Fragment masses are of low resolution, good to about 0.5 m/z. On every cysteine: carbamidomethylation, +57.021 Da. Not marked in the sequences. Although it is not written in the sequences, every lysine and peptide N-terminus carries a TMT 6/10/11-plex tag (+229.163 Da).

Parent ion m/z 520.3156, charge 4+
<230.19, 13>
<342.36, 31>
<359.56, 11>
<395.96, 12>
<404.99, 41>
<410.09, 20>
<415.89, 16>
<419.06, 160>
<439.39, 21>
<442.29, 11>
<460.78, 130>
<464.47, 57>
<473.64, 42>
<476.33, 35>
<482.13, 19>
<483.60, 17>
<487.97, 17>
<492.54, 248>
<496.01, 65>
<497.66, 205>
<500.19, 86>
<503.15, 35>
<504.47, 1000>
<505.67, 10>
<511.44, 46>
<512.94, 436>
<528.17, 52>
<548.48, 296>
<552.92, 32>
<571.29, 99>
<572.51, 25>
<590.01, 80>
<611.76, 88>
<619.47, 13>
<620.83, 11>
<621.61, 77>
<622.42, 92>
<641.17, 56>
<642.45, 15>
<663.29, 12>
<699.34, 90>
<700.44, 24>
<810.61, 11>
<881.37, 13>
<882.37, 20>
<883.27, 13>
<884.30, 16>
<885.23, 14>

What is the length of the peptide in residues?
12 residues in total.

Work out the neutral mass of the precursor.
The value is 2077.233 Da, the product of (m/z − 1.00728) and 4.

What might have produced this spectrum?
{"LVEQHM[Oxidation]APPKPK": "99%"}

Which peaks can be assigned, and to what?
b5++ at 419.06, y8+++ at 460.78, y4++ at 464.47, b6++ at 492.54, y5++ at 512.94, y6++ at 548.48, b3 at 571.29, b4 at 699.34, b4 isotope at 700.44

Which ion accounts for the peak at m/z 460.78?
m/z: 460.78 | Ion: y8+++ | Description: the last 8 residues (HMAPPKPK), charge 3+

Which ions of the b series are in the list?
b3, b4, b5 and b6.